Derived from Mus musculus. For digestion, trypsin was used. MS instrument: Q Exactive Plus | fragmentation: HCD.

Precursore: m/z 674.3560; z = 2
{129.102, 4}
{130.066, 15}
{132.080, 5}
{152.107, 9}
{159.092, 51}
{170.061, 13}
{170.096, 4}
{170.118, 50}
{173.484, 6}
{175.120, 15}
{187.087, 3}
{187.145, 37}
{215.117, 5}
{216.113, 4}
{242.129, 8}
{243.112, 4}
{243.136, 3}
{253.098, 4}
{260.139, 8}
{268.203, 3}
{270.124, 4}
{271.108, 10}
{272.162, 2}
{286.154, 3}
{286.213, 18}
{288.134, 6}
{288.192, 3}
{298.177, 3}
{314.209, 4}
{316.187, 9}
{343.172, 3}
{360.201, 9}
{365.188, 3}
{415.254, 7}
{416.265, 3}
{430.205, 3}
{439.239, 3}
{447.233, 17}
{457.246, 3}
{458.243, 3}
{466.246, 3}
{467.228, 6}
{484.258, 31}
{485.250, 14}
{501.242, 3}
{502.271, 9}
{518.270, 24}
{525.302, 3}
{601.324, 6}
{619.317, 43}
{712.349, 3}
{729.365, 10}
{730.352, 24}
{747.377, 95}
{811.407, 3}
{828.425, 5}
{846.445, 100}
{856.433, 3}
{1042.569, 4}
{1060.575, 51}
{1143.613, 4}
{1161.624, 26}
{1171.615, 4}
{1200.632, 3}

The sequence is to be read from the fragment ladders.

Since the precursor at m/z 674.3560 has charge 2+, its neutral mass is 1346.697 Da.

y series, read from the C-terminus, starting from water plus a proton (19.018):
y1 175.120: +156.102 = R
y3 360.201: +185.081 = possibly A + N, or G + Q (order not shown)
y4 447.233: +87.032 = S
y5 518.270: +71.037 = A
y6 619.317: +101.047 = T
y7 747.377: +128.060 = Q
y8 846.445: +99.068 = V
y(n) 1060.575: +214.130 = possibly L/I + T (order not shown)
y(n) 1161.624: +101.049 = T
Delta mass, final y ion to intact peptide (MH+): 186.08 = W

b series, N-terminal residue first, counted from a proton (1.007):
b2 288.134: +287.127 = possibly M + R, or T + W (order not shown)
b(n) 502.271: +214.137 = possibly L/I + T (order not shown)

That gives WT<214.137>VQTAS<185.081>R; these steps do not settle the rest.

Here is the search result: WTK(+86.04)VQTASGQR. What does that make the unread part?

K(+86.04) weighs 214.132, for the gap of 214.137.
GQ weighs 185.080, for the gap of 185.081.
Whole peptide: calculated 1346.694 Da, measured 1346.697.

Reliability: strong
Interpreted peaks: y1 175.12 | y3 360.20 | y4 447.23 | y5 518.27 | y6 619.32 | y7 747.38 | y8 846.45 | y9 1060.58 | y10 1161.62 | b2 288.13 | b3 502.27 | y2-NH3 286.15 | y3-NH3 343.17 | y4-NH3 430.21 | y5-NH3 501.24 | y7-H2O 729.37 | y7-NH3 730.35 | y7-H2O 2+ 365.19 | y8-H2O 828.43 | y9-H2O 1042.57 | y10-H2O 1143.61 | b2-H2O 270.12 | b3-H2O 484.26 | a2 260.14 | internal K(+86.04)V-CO 286.21 | internal TK(+86.04)-CO 288.19 | internal TK(+86.04)-H2O 298.18 | internal K(+86.04)V 314.21 | internal TK(+86.04) 316.19 | internal TK(+86.04)V 415.25 | immonium W 159.09